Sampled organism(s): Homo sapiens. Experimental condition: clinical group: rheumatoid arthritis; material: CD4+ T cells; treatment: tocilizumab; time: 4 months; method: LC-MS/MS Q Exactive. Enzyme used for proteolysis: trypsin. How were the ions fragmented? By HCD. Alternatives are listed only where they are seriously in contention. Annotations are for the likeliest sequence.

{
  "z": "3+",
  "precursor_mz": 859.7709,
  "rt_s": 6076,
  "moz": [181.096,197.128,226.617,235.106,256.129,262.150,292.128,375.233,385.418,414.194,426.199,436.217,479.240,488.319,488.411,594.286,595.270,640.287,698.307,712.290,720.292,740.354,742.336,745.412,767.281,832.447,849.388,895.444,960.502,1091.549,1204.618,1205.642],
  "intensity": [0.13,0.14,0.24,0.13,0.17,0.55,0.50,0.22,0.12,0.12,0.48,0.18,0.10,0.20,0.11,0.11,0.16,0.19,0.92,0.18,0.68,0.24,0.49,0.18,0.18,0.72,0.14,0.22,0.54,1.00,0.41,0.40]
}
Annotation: y2 (262.150); y3 (375.233); y4 (488.319); y6 (745.412); y7 (832.447); y8 (960.502); y9 (1091.549); y10 (1204.618); b6-H2O (594.286); b6-NH3 (595.270); int PV (197.128); int YQ (292.128); int PVND (426.199); int PVNDVD (640.287)
Match: VSPVNDVDVGVYQLMQSEQLLSR at M+1
Estimated confidence: very likely
Theoretical neutral mass: 2575.2952 Da
Share of listed intensity explained: 53%